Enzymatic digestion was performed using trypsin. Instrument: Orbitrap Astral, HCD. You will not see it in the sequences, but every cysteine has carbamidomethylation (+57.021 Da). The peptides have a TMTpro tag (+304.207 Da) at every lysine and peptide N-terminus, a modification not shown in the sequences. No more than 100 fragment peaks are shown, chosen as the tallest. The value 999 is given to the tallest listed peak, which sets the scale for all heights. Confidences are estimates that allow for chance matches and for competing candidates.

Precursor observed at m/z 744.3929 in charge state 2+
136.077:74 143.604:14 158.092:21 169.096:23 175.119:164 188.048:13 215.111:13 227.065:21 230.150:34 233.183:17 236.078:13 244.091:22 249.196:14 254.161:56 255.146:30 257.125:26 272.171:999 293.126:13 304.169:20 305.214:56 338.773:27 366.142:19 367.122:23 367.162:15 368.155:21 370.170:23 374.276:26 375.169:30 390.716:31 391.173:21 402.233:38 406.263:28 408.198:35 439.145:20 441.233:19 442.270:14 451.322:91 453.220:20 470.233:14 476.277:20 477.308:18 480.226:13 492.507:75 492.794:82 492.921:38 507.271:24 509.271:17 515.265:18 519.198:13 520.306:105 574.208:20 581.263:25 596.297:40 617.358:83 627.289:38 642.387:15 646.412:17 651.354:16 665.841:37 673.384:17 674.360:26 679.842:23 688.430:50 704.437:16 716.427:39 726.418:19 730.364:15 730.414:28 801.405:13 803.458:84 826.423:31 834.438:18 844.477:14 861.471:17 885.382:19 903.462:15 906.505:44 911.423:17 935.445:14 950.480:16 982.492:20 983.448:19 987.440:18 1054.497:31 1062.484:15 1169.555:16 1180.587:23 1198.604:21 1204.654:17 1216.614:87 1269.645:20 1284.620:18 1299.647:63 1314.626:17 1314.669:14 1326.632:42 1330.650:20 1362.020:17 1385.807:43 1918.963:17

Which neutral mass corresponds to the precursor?
1486.771 Da [(m/z − 1.00728) × 2].

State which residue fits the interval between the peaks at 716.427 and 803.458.
Gap 87.031: serine (S), residue mass 87.032.

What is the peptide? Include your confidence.
#1 TNPVSSGPGDPR (prob. 99%)

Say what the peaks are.
* 175.119 = y(1)
* 272.171 = y(2)
* 406.263 = b(1)
* 520.306 = b(2)
* 617.358 = b(3)
* 716.427 = b(4)
* 803.458 = b(5)
* 1216.614 = b(10)
* 158.092 = y(1)-NH3
* 254.161 = y(2)-H2O
* 255.146 = y(2)-NH3
* 370.170 = y(3)-NH3
* 581.263 = y(6)-NH3
* 1198.604 = b(10)-H2O
* 688.430 = a(4)
* 367.162 = int PGDP
* 305.214 = whole tag